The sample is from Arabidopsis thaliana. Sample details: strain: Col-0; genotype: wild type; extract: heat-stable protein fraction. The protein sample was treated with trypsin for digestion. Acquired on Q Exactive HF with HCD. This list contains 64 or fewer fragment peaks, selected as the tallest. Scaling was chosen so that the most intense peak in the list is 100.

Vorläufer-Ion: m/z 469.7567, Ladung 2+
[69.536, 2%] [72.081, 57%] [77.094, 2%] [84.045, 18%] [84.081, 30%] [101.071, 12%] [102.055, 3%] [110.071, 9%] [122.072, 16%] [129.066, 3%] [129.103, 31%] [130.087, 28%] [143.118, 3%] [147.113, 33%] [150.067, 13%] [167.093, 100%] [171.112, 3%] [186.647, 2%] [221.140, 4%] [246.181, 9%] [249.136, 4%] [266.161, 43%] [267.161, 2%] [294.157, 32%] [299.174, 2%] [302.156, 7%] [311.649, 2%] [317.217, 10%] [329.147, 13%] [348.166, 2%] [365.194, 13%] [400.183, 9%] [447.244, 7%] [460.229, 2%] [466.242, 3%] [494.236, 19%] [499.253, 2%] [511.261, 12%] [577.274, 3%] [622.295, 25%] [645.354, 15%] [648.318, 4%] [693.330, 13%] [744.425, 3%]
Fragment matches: 167.093 is a1 | 72.081 is Imm-V | 266.161 is a2 | 147.113 is y1 | 294.157 is b2 | 129.103 is y1-H2O | 84.081 is Imm-K-NH3 | 130.087 is y1-NH3 | 622.295 is b5 | 494.236 is b4 | 84.045 is Imm-E-H2O | 645.354 is y6 | 365.194 is b3 | 329.147 is int(AEQ) | 693.330 is b6 | 101.071 is Imm-Q | 317.217 is y3 | 400.183 is int(AEQA) | 246.181 is y2 | 110.071 is Imm-H | 744.425 is y7 | 171.112 is int(VA) | 466.242 is a4 | 143.118 is int(VA-CO) | 102.055 is Imm-E | 299.174 is int(QAV) | 311.649 is b5^2
Best candidate: (+57.02)-HVAEQAVK - 55%; else H(+57.02)VAEQAVK - 30%
Neutral mass: 937.499 Da